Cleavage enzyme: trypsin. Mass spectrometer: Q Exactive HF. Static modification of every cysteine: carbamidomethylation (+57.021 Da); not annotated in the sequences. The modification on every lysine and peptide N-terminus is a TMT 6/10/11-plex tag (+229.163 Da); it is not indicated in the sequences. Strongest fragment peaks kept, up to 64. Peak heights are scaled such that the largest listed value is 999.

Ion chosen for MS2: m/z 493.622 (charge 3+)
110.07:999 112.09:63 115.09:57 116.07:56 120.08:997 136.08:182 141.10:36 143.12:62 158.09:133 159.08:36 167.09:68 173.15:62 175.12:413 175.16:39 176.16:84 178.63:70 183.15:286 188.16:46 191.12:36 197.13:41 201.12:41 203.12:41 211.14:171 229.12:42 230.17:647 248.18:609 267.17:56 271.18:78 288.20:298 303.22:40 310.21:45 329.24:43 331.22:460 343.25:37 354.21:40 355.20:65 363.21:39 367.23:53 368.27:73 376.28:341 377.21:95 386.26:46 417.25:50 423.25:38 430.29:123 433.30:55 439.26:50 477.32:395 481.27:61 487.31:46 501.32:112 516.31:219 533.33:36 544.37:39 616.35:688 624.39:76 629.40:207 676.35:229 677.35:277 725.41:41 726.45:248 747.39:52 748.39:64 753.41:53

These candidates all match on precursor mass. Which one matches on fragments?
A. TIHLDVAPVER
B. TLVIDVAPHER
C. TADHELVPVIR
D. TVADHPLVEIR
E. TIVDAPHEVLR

Best fit: D

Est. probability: 99%
Interpreted peaks: 175.12 (y1), 288.20 (y2), 417.25 (y3), 516.31 (y4), 629.40 (y5), 726.45 (y6), 331.22 (b1), 430.29 (b2), 501.32 (b3), 616.35 (b4), 753.41 (b5), 377.21 (b5²⁺), 158.09 (y1-NH3), 271.18 (y2-NH3), 303.22 (a1), 725.41 (a5), 183.15 (internal-PL-CO), 201.12 (internal-VE-CO), 211.14 (internal-PL), 229.12 (internal-VE), 310.21 (internal-PLV), 439.26 (internal-PLVE), 110.07 (immonium H), 112.09 (immonium R-NH3), 230.17 (cleaved tag)